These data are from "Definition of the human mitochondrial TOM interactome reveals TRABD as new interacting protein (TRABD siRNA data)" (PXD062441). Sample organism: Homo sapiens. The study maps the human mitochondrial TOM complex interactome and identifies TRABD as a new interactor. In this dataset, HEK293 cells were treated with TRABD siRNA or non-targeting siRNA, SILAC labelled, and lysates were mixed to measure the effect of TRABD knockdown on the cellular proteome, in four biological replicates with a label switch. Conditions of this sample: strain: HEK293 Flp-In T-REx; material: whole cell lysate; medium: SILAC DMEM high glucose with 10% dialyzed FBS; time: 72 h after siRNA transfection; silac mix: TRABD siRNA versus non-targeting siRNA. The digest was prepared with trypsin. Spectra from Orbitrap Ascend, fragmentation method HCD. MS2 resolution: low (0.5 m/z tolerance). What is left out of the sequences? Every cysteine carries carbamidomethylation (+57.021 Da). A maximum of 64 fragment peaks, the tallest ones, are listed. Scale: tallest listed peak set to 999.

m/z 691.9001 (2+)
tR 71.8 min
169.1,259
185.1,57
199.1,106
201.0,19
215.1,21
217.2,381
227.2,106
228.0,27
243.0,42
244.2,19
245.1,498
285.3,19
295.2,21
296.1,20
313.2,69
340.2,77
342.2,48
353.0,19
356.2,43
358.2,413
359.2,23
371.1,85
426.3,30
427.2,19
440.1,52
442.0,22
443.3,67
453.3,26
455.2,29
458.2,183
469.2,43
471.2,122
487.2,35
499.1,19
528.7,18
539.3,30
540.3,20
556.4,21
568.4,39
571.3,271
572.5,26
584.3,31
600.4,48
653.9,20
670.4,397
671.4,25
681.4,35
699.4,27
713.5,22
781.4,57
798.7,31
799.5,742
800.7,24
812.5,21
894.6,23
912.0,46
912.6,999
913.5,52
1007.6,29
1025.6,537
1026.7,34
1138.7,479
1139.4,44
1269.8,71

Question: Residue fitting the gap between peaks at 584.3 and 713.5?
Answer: With a residue mass of 129.0, glutamate (E) matches the gap of 129.2.

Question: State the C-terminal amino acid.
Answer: Arginine, symbol R.

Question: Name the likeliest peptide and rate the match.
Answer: LMLLLEVISGER[Label:13C(6)15N(4)] - confident, 99%

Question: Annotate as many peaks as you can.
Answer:
mz,ion
912.6,y8
799.5,y7
1025.6,y9
245.1,b2
1138.7,y10
358.2,b3
670.4,y6
217.2,a2
571.3,y5
458.2,y4
471.2,b4
227.2,b2-H2O
371.1,y3
340.2,b3-H2O
1269.8,y11
443.3,a4
781.4,y7-H2O
185.1,y1
913.5,y8 iso1
1026.7,y9 iso1
584.3,b5
1007.6,y9-H2O
572.5,y5 iso1
453.3,b4-H2O
671.4,y6 iso1
359.2,b3 iso1
894.6,y8-H2O
713.5,b6
556.4,a5
812.5,b7